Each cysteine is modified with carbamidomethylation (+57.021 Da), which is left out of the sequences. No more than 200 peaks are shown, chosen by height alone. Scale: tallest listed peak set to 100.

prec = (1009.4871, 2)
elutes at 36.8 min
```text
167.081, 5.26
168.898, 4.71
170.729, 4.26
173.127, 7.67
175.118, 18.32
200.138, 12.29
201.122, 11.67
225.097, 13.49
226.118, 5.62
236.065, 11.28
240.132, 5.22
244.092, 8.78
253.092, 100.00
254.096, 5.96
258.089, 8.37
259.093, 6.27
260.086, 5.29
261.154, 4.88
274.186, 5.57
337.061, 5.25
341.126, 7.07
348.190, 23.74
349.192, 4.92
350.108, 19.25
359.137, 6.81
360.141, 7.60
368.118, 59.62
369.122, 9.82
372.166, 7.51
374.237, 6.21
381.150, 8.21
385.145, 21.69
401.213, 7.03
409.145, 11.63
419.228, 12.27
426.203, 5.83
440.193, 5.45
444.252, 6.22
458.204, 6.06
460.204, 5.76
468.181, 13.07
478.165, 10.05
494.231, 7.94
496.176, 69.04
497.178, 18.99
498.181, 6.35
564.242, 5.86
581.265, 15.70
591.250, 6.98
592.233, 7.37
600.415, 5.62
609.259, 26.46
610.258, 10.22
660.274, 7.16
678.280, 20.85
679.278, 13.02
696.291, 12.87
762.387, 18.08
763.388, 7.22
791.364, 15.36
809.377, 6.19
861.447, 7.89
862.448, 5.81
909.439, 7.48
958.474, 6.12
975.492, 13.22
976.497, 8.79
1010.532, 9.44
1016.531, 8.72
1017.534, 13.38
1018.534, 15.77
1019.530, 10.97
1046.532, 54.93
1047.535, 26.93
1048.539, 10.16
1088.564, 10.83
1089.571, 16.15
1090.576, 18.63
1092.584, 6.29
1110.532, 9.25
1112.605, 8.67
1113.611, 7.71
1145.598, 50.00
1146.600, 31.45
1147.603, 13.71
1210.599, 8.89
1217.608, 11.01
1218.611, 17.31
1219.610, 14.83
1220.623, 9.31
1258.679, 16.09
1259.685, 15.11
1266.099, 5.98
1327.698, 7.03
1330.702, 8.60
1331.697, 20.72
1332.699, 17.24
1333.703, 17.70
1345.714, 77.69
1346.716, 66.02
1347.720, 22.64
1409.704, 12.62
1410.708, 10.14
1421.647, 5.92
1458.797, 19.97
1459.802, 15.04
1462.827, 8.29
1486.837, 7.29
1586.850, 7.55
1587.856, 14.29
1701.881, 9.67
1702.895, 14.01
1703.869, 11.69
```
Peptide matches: {"DHDQISIVANVGNFSM[+15.9949]VR": "99%"}
Modified residues: oxidation on M16; Calculated mass: 2016.9687 Da; Cleavages seen: 9 of 17; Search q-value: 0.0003; Source protein: Two component transcriptional regulator, LuxR family (Fjoh_1791, A5FJ00); Species: Flavobacterium johnsoniae; Measured neutral mass: 2016.960 Da; Stretches of unproven order: D1-H2, A9-M16
What each peak is: 253.092 b2, 1345.714 y13-CH4SO, 496.176 b4, 1346.716 y13-CH4SO 13C, 368.118 b3, 1046.532 y10-CH4SO, 1145.598 y11-CH4SO, 1146.600 y11-CH4SO 13C, 1047.535 y10-CH4SO 13C, 609.259 b5, 1347.720 y13-CH4SO 13C2, 678.280 b6-H2O, 1458.797 y14-CH4SO, 350.108 b3-H2O, 497.178 b4 13C, 175.118 y1, 762.387 y7-CH4SO, 1258.679 y12-CH4SO, 581.265 a5, 791.364 b7-H2O, 1259.685 y12-CH4SO 13C, 1459.802 y14-CH4SO 13C, 1587.856 y15-CH4SO 13C, 1702.895 y16-CH4SO 13C, 1147.603 y11-CH4SO 13C2, 225.097 a2, 975.492 y9-CH4SO, 468.181 a4, 679.278 b6-H2O 13C, 696.291 b6, 1409.704 y13, 610.258 b5 13C, 1048.539 y10-CH4SO 13C2, 1410.708 y13 13C, 478.165 b4-H2O, 369.122 b3 13C, 1701.881 y16-CH4SO, 1110.532 y10, 976.497 y9-CH4SO 13C, 381.150 internal HDQ, 494.231 internal HDQI, 861.447 y8-CH4SO, 1586.850 y15-CH4SO, 592.233 b5-NH3, 763.388 y7-CH4SO 13C, 591.250 b5-H2O, 498.181 b4 13C2, 444.252 y4-CH4SO, 809.377 b7, 254.096 b2 13C, 862.448 y8-CH4SO 13C, 274.186 y2

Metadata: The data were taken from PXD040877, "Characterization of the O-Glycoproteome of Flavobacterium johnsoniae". The specimen is from Flavobacterium johnsoniae UW101. Enzymatic digestion was performed using trypsin. Spectrometer: Orbitrap Fusion Lumos.